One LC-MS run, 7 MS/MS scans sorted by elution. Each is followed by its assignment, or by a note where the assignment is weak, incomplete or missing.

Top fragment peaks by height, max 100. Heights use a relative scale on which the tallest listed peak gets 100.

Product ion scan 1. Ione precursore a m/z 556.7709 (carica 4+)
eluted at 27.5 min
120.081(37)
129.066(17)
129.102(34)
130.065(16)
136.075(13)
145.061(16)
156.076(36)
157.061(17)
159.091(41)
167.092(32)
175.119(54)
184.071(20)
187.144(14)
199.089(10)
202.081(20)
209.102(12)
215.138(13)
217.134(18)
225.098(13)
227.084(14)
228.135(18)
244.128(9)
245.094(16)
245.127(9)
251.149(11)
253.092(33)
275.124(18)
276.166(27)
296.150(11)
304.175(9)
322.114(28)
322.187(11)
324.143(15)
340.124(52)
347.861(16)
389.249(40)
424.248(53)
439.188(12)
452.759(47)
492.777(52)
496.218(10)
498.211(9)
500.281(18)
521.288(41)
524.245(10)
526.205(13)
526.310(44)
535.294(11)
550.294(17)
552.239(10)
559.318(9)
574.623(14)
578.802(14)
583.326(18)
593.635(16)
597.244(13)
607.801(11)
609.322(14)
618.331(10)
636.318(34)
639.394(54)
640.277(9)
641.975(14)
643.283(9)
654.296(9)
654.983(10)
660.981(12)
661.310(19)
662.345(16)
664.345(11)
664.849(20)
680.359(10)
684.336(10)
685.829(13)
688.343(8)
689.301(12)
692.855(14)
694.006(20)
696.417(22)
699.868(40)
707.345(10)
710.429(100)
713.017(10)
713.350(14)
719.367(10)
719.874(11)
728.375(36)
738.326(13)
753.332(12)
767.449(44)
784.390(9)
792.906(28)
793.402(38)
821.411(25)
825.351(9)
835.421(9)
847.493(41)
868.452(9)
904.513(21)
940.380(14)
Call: SGVSDHWALDDH[Carbamidomethyl]HALHLTR, 25% / SGVSDHWALDDHH[Carbamidomethyl]ALHLTR, 20% / [Carbamidomethyl]-SGVSDHWALDDHHALHLTR, 15% / SGVSDH[Carbamidomethyl]WALDDHHALHLTR, 5%
Same sequence; the site is what is uncertain.
Interpreted peaks for the leading candidate: 145.061 (b2), 159.091 (W immonium), 175.119 (y1), 244.128 (b3), 276.166 (y2), 322.114 (internal SDH-H2O), 322.187 (internal HAL), 340.124 (internal SDH), 347.861 (y8+++), 389.249 (y3), 424.248 (y7++), 521.288 (y8++), 526.205 (internal SDHW), 526.310 (y4), 578.802 (y9++), 593.635 (y14+++), 636.318 (y10++), 639.394 (y5), 660.981 (y16+++), 661.310 (y16+++ isotope), 684.336 (y11-NH3++), 689.301 (b12++), 692.855 (y11++), 694.006 (y17+++), 710.429 (y6), 713.017 (y18+++), 713.350 (y18+++ isotope), 719.367 (y12-H2O++), 719.874 (y12-H2O++ isotope), 728.375 (y12++), 821.411 (y13++), 847.493 (y7)

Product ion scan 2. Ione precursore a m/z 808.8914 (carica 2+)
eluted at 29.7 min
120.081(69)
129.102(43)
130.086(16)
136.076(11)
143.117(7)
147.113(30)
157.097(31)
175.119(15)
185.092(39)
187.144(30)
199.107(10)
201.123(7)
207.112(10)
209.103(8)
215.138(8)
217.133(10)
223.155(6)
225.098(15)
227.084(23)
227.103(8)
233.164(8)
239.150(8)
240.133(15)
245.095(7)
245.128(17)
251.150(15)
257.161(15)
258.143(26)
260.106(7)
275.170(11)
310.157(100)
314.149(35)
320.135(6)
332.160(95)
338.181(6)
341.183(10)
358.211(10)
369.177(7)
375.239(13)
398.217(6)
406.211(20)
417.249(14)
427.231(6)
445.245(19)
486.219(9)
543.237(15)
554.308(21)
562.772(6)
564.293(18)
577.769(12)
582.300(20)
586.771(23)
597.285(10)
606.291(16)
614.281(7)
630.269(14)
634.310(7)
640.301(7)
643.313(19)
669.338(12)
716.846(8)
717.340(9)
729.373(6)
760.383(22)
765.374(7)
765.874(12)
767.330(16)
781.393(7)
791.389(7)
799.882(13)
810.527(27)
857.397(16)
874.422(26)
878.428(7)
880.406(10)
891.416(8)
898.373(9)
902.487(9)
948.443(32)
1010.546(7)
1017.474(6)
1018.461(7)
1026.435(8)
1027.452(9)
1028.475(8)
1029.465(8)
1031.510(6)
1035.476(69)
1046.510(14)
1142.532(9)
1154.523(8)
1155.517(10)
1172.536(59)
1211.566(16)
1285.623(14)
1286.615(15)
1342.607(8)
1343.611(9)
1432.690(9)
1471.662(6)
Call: SPFLHSGMK[Biotin]MQK, 90%
Monoisotopic mass: 1615.7673 Da
Share of listed intensity explained: 67%
Bonds covered: 11 of 11
Interpreted peaks: 120.081 (F immonium), 129.102 (y1-H2O), 130.086 (y1-NH3), 147.113 (y1), 157.097 (a2), 185.092 (b2), 217.133 (internal PF-CO), 223.155 (internal LH-CO), 225.098 (internal HS), 245.128 (internal PF), 251.150 (internal LH), 257.161 (y2-H2O), 258.143 (y2-NH3), 260.106 (internal MQ), 275.170 (y2), 314.149 (b3-H2O), 332.160 (b3), 338.181 (internal LHS), 358.211 (internal PFL), 398.217 (internal FLH), 406.211 (y3), 417.249 (a4), 427.231 (b4-H2O), 445.245 (b4), 486.219 (internal MK[Biotin]), 543.237 (internal GMK[Biotin]), 554.308 (a5), 564.293 (b5-H2O), 577.769 (y8-H2O++), 582.300 (b5), 586.771 (y8++), 597.285 (b9-H2O++), 606.291 (b9++), 614.281 (internal K[Biotin]MQ), 630.269 (internal SGMK[Biotin]), 634.310 (y9-H2O++), 643.313 (y9++), 669.338 (b6), 716.846 (y10++), 760.383 (y4), 765.374 (y11++), 765.874 (y11++ isotope), 799.882 (precursor-H2O++), 857.397 (b8), 891.416 (y5), 948.443 (y6), 1017.474 (y7-H2O), 1035.476 (y7), 1154.523 (y8-H2O), 1155.517 (y8-NH3), 1172.536 (y8), 1211.566 (b9), 1285.623 (y9), 1286.615 (y9 isotope), 1342.607 (b10), 1343.611 (b10 isotope), 1432.690 (y10)

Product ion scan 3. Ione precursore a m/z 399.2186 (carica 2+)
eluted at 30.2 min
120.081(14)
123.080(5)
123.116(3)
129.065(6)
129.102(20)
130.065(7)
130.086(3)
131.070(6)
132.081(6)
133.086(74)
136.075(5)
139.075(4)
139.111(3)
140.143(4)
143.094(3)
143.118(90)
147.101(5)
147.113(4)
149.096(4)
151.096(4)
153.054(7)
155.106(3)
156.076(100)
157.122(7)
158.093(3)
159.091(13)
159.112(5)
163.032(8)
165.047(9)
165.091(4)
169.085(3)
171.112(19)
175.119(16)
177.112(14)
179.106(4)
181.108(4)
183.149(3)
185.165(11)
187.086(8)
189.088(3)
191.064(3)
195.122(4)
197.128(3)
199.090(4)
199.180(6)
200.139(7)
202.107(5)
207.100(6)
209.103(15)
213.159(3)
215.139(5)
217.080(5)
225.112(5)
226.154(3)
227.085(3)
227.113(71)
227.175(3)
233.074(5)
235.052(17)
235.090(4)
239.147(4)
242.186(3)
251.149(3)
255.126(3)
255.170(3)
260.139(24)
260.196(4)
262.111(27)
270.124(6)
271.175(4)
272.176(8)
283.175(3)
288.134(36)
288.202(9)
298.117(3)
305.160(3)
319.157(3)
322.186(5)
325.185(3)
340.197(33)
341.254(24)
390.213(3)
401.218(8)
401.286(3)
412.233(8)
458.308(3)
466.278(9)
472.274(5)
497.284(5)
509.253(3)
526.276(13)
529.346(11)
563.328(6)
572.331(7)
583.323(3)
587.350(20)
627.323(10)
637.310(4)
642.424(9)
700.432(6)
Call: GLTWIAH, 98%
Monoisotopic mass: 796.4232 Da
Share of listed intensity explained: 37%
Bonds covered: 5 of 6
Termini: one end was not made by the enzyme
Interpreted peaks: 143.118 (a2), 156.076 (y1), 159.091 (W immonium), 171.112 (b2), 209.103 (y2-H2O), 227.113 (y2), 305.160 (y5-H2O++), 322.186 (y3-H2O), 340.197 (y3), 390.213 (precursor-H2O++), 401.218 (internal LTW), 526.276 (y4), 627.323 (y5)

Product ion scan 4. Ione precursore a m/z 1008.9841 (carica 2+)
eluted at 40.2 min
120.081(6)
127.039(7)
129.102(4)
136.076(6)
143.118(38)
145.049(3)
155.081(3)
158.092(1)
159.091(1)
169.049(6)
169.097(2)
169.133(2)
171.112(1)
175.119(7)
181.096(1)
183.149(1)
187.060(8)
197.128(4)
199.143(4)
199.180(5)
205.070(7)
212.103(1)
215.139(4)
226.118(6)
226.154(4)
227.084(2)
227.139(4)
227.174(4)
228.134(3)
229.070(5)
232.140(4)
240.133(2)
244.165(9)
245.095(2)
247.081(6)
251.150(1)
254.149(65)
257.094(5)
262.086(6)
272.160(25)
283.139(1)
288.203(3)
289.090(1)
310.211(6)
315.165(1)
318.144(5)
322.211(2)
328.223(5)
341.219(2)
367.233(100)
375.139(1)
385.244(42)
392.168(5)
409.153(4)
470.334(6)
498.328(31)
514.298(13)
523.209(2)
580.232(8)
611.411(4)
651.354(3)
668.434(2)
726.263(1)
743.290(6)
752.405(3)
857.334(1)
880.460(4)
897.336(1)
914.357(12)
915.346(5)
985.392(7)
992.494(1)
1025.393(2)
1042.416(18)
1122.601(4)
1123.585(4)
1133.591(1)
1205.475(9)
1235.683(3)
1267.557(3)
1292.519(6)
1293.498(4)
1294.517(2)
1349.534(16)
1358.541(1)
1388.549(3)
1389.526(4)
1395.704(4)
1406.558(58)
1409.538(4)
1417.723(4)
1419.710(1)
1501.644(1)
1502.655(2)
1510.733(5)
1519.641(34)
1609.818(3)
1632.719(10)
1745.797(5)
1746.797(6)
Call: [Carbamidomethyl]-ITLIIGGSYGAGNYGMC[Carbamidomethyl]GR, 90%
Monoisotopic mass: 2015.9557 Da
Share of listed intensity explained: 76%
Bonds covered: 18 of 18
Interpreted peaks: 136.076 (Y immonium), 143.118 (a1), 158.092 (y1-NH3), 171.112 (b1), 175.119 (y1), 197.128 (internal TL-H2O), 199.180 (internal LI-CO), 215.139 (internal TL), 227.174 (internal LI), 228.134 (internal IGG), 232.140 (y2), 244.165 (a2), 254.149 (b2-H2O), 272.160 (b2), 310.211 (internal TLI-H2O), 315.165 (internal IGGS), 328.223 (internal TLI), 341.219 (internal IIGG), 367.233 (b3-H2O), 375.139 (y3-NH3), 385.244 (b3), 392.168 (y3), 470.334 (a4), 498.328 (b4), 523.209 (y4), 580.232 (y5), 611.411 (b5), 668.434 (b6), 726.263 (y6-NH3), 743.290 (y6), 857.334 (y7), 897.336 (y8-NH3), 914.357 (y8), 985.392 (y9), 1025.393 (y10-NH3), 1042.416 (y10), 1205.475 (y11), 1292.519 (y12), 1349.534 (y13), 1388.549 (y14-H2O), 1389.526 (y14-NH3), 1406.558 (y14), 1419.710 (b14-H2O), 1519.641 (y15), 1632.719 (y16), 1745.797 (y17), 1746.797 (y17 isotope)

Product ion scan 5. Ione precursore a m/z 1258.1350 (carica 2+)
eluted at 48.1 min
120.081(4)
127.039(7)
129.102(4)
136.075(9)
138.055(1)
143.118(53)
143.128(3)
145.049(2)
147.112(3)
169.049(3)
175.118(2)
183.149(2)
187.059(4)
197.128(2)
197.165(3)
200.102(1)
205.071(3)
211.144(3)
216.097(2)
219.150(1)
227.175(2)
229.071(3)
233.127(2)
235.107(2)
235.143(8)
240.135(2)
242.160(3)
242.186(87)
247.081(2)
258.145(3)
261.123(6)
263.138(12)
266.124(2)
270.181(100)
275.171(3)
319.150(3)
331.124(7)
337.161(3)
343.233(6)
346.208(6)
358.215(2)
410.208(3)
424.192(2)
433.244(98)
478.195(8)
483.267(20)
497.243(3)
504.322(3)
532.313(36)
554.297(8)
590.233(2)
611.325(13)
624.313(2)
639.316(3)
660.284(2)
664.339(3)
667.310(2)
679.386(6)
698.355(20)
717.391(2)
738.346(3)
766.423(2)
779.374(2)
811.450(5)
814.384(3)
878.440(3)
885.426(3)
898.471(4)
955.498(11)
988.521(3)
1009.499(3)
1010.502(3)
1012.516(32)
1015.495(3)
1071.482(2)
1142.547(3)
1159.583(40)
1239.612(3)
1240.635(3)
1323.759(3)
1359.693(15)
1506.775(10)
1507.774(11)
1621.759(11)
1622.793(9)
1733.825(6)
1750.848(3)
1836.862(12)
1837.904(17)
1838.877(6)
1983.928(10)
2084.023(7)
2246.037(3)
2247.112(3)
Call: [Carbamidomethyl]-LVYVFSQDFTVFGGSLSGAHAQK, 75%
Interpreted peaks: 120.081 (F immonium), 129.102 (y1-H2O), 136.075 (Y immonium), 143.118 (a1), 147.112 (y1), 200.102 (internal AQ), 216.097 (internal SQ), 235.107 (internal FS), 235.143 (internal VY-CO), 242.186 (a2), 258.145 (y2-NH3), 263.138 (internal VY), 266.124 (internal GAH), 270.181 (b2), 275.171 (y2), 331.124 (internal SQD), 337.161 (internal HAQ), 346.208 (y3), 410.208 (internal YVF), 433.244 (b3), 478.195 (internal FSQD), 483.267 (y4), 532.313 (b4), 554.297 (y5), 611.325 (y6), 679.386 (b5), 698.355 (y7), 766.423 (b6), 811.450 (y8), 898.471 (y9), 955.498 (y10), 1009.499 (b8), 1010.502 (b8 isotope), 1012.516 (y11), 1142.547 (y12-NH3), 1159.583 (y12), 1239.612 (b10-H2O), 1240.635 (y13-H2O), 1359.693 (y14), 1506.775 (y15), 1507.774 (y15 isotope), 1836.862 (y18), 1983.928 (y19)

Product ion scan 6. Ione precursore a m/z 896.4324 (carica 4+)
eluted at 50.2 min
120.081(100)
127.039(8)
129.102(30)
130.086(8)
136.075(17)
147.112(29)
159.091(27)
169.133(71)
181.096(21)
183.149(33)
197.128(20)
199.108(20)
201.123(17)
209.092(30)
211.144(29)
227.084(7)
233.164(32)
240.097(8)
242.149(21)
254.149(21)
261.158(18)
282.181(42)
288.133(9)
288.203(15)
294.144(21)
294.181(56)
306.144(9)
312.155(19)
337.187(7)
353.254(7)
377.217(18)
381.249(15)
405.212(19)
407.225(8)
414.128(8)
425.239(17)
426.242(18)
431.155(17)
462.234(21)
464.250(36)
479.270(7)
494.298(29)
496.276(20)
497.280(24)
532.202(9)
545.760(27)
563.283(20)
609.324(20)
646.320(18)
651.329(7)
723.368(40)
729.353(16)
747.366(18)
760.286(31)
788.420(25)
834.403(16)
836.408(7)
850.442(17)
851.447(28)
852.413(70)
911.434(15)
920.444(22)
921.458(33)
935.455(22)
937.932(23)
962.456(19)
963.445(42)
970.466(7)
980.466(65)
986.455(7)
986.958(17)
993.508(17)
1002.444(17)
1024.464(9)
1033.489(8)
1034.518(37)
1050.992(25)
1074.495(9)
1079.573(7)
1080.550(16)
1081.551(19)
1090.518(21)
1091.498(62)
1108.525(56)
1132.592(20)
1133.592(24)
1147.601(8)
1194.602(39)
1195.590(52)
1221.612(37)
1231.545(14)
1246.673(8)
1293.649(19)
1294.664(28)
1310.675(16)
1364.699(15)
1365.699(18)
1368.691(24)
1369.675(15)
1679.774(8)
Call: EPPVGTTTSTQNKPMTWEDIFIQQENDSIFK isolated at M+1, 85%
Monoisotopic mass: 3580.7032 Da
Share of listed intensity explained: 43%
Bonds covered: 11 of 30
Interpreted peaks: 120.081 (F immonium), 129.102 (y1-H2O), 130.086 (y1-NH3), 147.112 (y1), 159.091 (W immonium), 199.108 (a2), 209.092 (b2-H2O), 254.149 (internal PVG), 294.181 (y2), 306.144 (b3-H2O), 405.212 (b4-H2O), 431.155 (internal WED), 462.234 (b5-H2O), 494.298 (y4), 532.202 (internal TWED), 545.760 (y9-H2O++), 563.283 (b6-H2O), 609.324 (y5), 723.368 (y6), 834.403 (y7-H2O), 852.413 (y7), 920.444 (b17-NH3++), 962.456 (y8-H2O), 963.445 (y8-NH3), 980.466 (y8), 1050.992 (b19++), 1090.518 (y9-H2O), 1091.498 (y9-NH3), 1108.525 (y9), 1221.612 (y10), 1368.691 (y11)

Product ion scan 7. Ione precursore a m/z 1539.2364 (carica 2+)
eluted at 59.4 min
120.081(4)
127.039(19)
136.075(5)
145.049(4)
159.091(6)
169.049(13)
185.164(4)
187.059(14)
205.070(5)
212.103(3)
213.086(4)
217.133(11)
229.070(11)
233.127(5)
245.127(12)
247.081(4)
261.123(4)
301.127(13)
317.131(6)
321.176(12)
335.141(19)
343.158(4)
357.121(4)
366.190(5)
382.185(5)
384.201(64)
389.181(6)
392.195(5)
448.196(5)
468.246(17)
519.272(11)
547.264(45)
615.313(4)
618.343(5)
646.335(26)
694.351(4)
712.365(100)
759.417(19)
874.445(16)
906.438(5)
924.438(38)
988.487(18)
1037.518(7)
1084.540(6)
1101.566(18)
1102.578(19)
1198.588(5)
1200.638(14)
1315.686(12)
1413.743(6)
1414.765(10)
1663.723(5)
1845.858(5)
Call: VFHYVLDNLVNVMN[Deamidated]GYC[Carbamidomethyl]LPDPFFSSK isolated at M+1, 85% / VFHYVLDNLVNVMNGYC[Carbamidomethyl]LPDPFFSSK isolated at M+2, 5%
The extra dalton could be deamidation or an isotope peak.
Monoisotopic mass: 3075.4511 Da
Share of listed intensity explained: 76%
Bonds covered: 15 of 25
Interpreted peaks for the leading candidate: 120.081 (F immonium), 136.075 (Y immonium), 213.086 (internal PD), 217.133 (internal PF-CO), 245.127 (internal PF), 301.127 (internal HY), 321.176 (y3), 343.158 (internal LDN), 366.190 (b3-H2O), 384.201 (b3), 392.195 (internal PFF), 448.196 (internal FHY), 468.246 (y4), 519.272 (a4), 547.264 (b4), 615.313 (y5), 618.343 (a5), 646.335 (b5), 694.351 (y6-H2O), 712.365 (y6), 759.417 (b6), 874.445 (b7), 906.438 (y8-H2O), 924.438 (y8), 988.487 (b8), 1037.518 (y9), 1084.540 (b9-NH3), 1101.566 (b9), 1102.578 (b9 isotope), 1200.638 (b10), 1413.743 (b12), 1663.723 (y14)

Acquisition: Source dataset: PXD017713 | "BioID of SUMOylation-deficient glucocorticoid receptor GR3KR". The specimen is from Homo sapiens. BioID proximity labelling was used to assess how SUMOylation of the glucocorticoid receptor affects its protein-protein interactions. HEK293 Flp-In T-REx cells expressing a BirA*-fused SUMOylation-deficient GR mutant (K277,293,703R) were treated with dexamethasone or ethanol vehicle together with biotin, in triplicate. Sample conditions: strain: Flp-In 293 T-REx; material: cells; genotype: BirA*-GR3KR SUMOylation-deficient glucocorticoid receptor (K277,293,703R), tetracycline-inducible; treatment: dexamethasone; time: 6 h; extract: Strep-Tactin biotin pull-down. The proteins had been digested by trypsin. The measurements used LTQ Orbitrap Elite as the mass spectrometer and HCD for fragmentation.